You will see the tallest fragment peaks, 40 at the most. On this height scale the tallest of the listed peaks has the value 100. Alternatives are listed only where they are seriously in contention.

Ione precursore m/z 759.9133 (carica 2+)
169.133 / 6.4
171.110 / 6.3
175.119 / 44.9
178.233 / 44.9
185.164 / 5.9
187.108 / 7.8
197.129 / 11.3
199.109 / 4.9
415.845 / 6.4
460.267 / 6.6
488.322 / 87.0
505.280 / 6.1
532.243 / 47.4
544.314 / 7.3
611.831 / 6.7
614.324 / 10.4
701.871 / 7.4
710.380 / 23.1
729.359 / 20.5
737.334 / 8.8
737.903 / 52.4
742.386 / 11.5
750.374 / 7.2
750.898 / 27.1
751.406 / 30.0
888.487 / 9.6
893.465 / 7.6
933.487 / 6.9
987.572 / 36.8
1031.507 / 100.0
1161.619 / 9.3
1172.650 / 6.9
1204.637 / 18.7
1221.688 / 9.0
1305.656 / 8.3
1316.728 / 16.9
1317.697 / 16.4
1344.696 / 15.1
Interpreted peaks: none made
What it could be: no reliable match
Neutral mass: 1517.812 Da

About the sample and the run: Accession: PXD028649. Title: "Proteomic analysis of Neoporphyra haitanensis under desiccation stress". Sample origin: Pyropia haitanensis. The sample: material: thalli; treatment: desiccation to 5% relative water content. The proteins were cleaved with trypsin. The measurements used Orbitrap Fusion Lumos as the mass spectrometer and HCD for fragmentation.